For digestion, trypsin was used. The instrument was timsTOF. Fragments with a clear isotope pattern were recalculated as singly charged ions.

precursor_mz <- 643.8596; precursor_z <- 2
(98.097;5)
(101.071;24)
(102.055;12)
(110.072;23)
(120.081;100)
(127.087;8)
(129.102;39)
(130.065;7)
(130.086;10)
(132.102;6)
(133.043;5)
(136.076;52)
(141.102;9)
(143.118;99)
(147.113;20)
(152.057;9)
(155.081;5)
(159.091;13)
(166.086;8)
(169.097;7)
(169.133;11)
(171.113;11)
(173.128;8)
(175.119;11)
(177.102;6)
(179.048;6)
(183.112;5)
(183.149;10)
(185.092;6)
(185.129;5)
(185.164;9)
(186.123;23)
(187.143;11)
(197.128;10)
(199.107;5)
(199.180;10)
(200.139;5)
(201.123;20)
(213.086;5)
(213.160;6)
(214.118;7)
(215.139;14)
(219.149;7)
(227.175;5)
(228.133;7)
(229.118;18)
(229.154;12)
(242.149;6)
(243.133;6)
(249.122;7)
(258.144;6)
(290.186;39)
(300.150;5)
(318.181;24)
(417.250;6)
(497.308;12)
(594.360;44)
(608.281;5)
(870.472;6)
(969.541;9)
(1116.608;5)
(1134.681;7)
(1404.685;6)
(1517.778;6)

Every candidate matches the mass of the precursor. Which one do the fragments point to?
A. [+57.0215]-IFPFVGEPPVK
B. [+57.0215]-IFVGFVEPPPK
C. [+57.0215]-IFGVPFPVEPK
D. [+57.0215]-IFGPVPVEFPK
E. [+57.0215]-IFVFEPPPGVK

Candidate E: [+57.0215]-IFVFEPPPGVK. The counts of b and y ions that match are 5 for A, 7 for B, 5 for C, 5 for D and 9 for E.

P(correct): 0.85
Fragment ions: 147.113: y1, 497.308: y5, 594.360: y6, 870.472: y8, 969.541: y9, 1116.608: y10, 171.113: b1, 318.181: b2, 417.250: b3, 129.102: y1-H2O, 130.086: y1-NH3, 229.154: y2-NH3, 143.118: a1, 290.186: a2, 127.087: int. PG-CO, 155.081: int. PG, 102.055: imm E, 120.081: imm F